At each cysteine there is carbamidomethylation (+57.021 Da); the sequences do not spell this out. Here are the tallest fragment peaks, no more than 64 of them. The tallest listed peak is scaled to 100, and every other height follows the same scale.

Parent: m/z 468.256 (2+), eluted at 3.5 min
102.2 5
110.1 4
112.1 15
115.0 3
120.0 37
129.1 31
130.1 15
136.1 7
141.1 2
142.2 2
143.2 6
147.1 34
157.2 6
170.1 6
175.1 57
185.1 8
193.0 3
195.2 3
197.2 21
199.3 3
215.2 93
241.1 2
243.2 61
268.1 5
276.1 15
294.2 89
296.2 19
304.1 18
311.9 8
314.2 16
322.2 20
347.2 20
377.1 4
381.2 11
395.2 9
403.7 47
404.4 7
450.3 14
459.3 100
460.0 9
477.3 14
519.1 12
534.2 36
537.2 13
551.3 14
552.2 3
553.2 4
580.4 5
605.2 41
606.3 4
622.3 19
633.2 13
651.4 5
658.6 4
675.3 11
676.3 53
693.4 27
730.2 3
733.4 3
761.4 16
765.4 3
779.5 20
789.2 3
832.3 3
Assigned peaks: 175.1 [y1], 551.3 [y4], 276.1 [y4 2+], 622.3 [y5], 311.9 [y5 2+], 693.4 [y6], 347.2 [y6 2+], 403.7 [y7 2+], 243.2 [b2], 314.2 [b3], 605.2 [b6], 761.4 [b7], 381.2 [b7 2+], 157.2 [y1-H2O], 477.3 [y3-NH3], 534.2 [y4-NH3], 675.3 [y6-H2O], 676.3 [y6-NH3], 296.2 [b3-H2O], 102.2 [a1], 215.2 [a2], 733.4 [a7], 459.3 [precursor-H2O 2+], 136.1 [immonium Y], 552.2 [y4 M+1], 606.3 [b6 M+1]
Peptide: ELAAGYRR 99%
Modified residues: none
Chemical formula: C40H66N14O12
Calculated monoisotopic mass: 934.4985 Da
Intensity explained: 60%
Bond coverage: 6 of 7
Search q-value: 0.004
Observed mass: 934.497 Da
Order not fixed by the main ion series: G5-Y6

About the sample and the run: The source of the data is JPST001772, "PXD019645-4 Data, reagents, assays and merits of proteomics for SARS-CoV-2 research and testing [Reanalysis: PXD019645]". Digestion protease: trypsin. These spectra were measured on Orbitrap Fusion Lumos. Fragments were measured at unit resolution, so match them within 0.5 m/z.